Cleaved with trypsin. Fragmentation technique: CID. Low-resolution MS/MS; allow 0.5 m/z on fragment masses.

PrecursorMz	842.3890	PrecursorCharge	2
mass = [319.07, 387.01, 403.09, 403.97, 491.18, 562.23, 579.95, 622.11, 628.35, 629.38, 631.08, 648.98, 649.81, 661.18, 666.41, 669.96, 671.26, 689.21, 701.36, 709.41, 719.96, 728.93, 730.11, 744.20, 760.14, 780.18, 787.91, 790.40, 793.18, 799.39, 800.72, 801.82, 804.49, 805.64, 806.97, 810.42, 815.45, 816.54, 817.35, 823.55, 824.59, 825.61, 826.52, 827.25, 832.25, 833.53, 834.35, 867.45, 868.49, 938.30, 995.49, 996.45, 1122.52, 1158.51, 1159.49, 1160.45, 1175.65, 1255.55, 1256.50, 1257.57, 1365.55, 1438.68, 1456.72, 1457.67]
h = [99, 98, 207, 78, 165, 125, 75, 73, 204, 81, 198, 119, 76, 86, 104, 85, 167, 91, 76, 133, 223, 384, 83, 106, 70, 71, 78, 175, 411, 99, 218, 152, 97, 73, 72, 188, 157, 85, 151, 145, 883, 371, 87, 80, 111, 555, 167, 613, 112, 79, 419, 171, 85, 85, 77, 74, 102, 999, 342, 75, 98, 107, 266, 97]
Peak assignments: 1255.55: y13 | 867.45: y9 | 833.53: precursor-H2O^2+ | 995.49: y11 | 793.18: y17^2+ | 728.93: y16^2+ | 1256.50: y13 iso1 | 1456.72: y16 | 719.96: y16-H2O^2+ | 628.35: y13^2+ | 810.42: y8 | 996.45: y11 iso1 | 671.26: b7-H2O | 491.18: y5 | 817.35: b9 | 709.41: y7 | 562.23: y6 | 868.49: y9 iso1 | 1438.68: y16-H2O | 1175.65: b13-H2O | 319.07: y3 | 799.39: b9-H2O | 1365.55: b15 | 1457.67: y16 iso1 | 689.21: b7 | 1122.52: b12 | 1158.51: y12 | 1159.49: y12 iso1 | 579.95: y12^2+
Leading candidate: VQGGSPYGAGTFAGDGSR
Reliability: 99%
Competing matches: none found
Modified residues: none
Precursor error: -0.8 ppm